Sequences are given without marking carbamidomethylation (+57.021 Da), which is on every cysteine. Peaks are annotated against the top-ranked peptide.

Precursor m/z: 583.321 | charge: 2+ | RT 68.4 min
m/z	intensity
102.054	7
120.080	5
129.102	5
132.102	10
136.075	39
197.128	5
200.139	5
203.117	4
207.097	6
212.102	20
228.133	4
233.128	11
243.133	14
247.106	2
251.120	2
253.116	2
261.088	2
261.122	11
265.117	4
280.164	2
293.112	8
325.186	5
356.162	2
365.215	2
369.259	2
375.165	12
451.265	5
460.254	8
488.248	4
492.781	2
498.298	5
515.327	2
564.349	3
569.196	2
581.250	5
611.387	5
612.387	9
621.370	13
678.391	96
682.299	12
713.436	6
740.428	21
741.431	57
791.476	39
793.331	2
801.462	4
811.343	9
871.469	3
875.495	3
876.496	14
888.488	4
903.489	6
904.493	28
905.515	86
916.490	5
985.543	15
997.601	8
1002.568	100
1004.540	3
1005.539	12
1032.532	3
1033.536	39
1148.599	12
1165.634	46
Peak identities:
136.075	imm. Y
200.139	int NI-CO
212.102	int PN
228.133	int NI
233.128	a2
261.122	b2
325.186	int PNI
375.165	b3
451.265	y3
460.254	a4
488.248	b4
492.781	b9++
564.349	y4
621.370	y5
678.391	y6
791.476	y7
888.488	y8-NH3
905.515	y8
985.543	y9-NH3
1002.568	y9
1165.634	precursor
Candidates, best first:
1) YPNIGGIIRY (confidence 0.99)
Mods: none
Chemical formula: C55H84N14O14
Theoretical neutral mass: 1164.6291 Da
Intensity explained: 59%
Bonds covered: 8 of 9
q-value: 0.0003
Measured neutral mass: 1164.627 Da

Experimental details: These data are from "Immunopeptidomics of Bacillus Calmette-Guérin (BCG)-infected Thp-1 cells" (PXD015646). Sample details: organism: Homo sapiens infected with Mycobacterium bovis BCG; strain: THP-1; material: macrophage-like cells (PMA-differentiated); treatment: infection with BCG-GFP; extract: HLA class I-bound peptides (W6/32 immunoprecipitation); fraction: pooled odd HPLC fractions. Enzyme: none (no digestion step). Recorded on Orbitrap Fusion Lumos.